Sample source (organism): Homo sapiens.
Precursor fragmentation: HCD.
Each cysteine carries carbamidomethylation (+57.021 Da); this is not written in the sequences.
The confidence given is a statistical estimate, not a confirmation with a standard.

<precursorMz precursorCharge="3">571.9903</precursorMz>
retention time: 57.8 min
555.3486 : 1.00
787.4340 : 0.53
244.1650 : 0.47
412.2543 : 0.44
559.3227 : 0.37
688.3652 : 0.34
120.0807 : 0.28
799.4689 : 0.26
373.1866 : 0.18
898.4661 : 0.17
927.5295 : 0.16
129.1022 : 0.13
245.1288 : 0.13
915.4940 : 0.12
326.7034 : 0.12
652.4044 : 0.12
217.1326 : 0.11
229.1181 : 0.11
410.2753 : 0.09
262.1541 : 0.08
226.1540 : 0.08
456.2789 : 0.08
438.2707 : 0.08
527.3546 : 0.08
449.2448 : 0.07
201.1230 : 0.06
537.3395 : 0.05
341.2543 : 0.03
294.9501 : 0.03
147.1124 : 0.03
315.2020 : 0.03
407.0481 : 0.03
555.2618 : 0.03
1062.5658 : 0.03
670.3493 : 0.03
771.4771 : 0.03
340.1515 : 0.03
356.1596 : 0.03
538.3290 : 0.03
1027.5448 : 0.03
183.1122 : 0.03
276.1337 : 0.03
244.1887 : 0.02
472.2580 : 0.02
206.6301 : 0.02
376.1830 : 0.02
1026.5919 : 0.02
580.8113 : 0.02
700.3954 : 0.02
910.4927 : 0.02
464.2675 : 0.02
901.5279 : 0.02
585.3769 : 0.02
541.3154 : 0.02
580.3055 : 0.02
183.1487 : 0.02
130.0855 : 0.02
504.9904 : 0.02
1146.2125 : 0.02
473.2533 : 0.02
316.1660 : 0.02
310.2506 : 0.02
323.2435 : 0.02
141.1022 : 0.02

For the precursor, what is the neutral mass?
First m/z − 1.00728, then × 3: 1712.949 Da.

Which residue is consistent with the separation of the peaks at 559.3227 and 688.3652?
The spacing of 129.0425 matches glutamate (E), whose residue mass is 129.0426.

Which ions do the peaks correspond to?
y1: 147.1124
y2: 244.1650
y3: 315.2020
y4: 412.2543
y4++: 206.6301
y5: 559.3227
y6: 688.3652
y7: 787.4340
y8: 915.4940
y9: 1062.5658
y10++: 580.3055
b3: 341.2543
b4: 456.2789
b5: 555.3486
b6: 652.4044
b6++: 326.7034
b7: 799.4689
b8: 927.5295
b8++: 464.2675
b9: 1026.5919
y1-H2O: 129.1022
y1-NH3: 130.0855
y2-H2O: 226.1540
y6-H2O: 670.3493
y8-NH3: 898.4661
y8-H2O++: 449.2448
b3-H2O: 323.2435
b4-H2O: 438.2707
b5-H2O: 537.3395
b8-NH3: 910.4927
a5: 527.3546
a7: 771.4771
int. VE-CO: 201.1230
int. PF-CO: 217.1326
int. VE: 229.1181
int. PF: 245.1288
int. FQ: 276.1337
int. FPA: 316.1660
int. PFQ: 373.1866
int. VEF: 376.1830
int. VPFQ: 472.2580
imm F: 120.0807
y10++ isotope: 580.8113

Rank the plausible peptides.
  KLVDVPFQVEFPAPK - 0.99

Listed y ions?
y1, y2, y3, y4, y5, y6, y7, y8, y9 and y10.